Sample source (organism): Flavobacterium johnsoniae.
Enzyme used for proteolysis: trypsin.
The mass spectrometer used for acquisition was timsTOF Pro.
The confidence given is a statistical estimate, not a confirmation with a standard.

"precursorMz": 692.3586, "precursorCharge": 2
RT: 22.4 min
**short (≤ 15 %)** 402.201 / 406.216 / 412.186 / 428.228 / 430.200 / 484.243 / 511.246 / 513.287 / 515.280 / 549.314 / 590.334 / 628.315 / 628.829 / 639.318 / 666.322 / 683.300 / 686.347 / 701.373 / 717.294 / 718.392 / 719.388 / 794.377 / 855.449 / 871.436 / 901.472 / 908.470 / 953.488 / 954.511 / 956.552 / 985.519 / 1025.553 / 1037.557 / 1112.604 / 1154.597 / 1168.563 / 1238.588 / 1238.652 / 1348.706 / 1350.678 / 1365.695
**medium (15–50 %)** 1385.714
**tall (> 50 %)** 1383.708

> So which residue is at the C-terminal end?
Lysine (K).

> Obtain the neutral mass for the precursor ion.
1382.703 Da, found by subtracting 1.00728 from the m/z and multiplying the difference by 2.

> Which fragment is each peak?
406.216 (y4); 590.334 (y6); 718.392 (y7); 855.449 (y8); 428.228 (y8(2+)); 954.511 (y9); 1025.553 (y10); 513.287 (y10(2+)); 1154.597 (y11); 628.315 (y12(2+)); 430.200 (b5); 666.322 (b7); 794.377 (b8); 701.373 (y7-NH3); 412.186 (b5-H2O); 511.246 (b6-H2O); 1383.708 (parent)

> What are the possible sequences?
AGTEAVHQIAGMAK
Confidence: 99%
Alternatives: none
Apparently also in the isolation window: ASDKINAYGTFAK, 2+, precursor 693.36. Ions: 402.201 (b4); 515.280 (b5); 686.347 (y6); 1112.604 (y10); 1168.563 (b11)